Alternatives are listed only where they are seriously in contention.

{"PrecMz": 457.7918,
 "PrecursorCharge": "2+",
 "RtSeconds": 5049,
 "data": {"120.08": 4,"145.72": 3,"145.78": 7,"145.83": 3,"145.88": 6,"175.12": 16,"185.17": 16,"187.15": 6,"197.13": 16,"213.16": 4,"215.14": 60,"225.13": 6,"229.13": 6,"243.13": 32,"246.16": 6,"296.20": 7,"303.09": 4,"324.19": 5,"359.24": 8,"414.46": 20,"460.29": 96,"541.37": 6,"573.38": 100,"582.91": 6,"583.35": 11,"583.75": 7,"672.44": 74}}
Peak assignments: 175.12 (y1 +R) | 246.16 (y2 +A) | 359.24 (y3 +I) | 460.29 (y4 +T) | 573.38 (y5 +I) | 672.44 (y6 +V) | 243.13 (b2 +EL) | 229.13 (y2-NH3) | 225.13 (b2-H2O) | 324.19 (b3-H2O) | 215.14 (a2) | 185.17 (int. LV-CO) | 213.16 (int. LV)
Call: ELVITIAR - very strong, 99%
Modifications: none
Chemical formula: C41H75N11O12
Monoisotopic mass: 913.5597 Da
Precursor error: +10.2 ppm
Matched intensity: 80%
Source protein: PIH1 domain-containing protein 1 (PIH1D1, Q9NWS0)
Residues: 140-147

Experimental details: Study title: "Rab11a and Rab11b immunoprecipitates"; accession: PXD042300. The origin of the sample is Homo sapiens. The sample: strain: HEK293T; material: cell lysate immunoprecipitate; genotype: transient overexpression of 3xFLAG-RAB11B; treatment: pull-down bait: FLAG-RAB11B; extract: anti-FLAG M2 immunoprecipitate, SDS-PAGE in-gel trypsin digest. Enzyme: trypsin. Mass spectrometer: Q Exactive HF. Fragmentation method: HCD.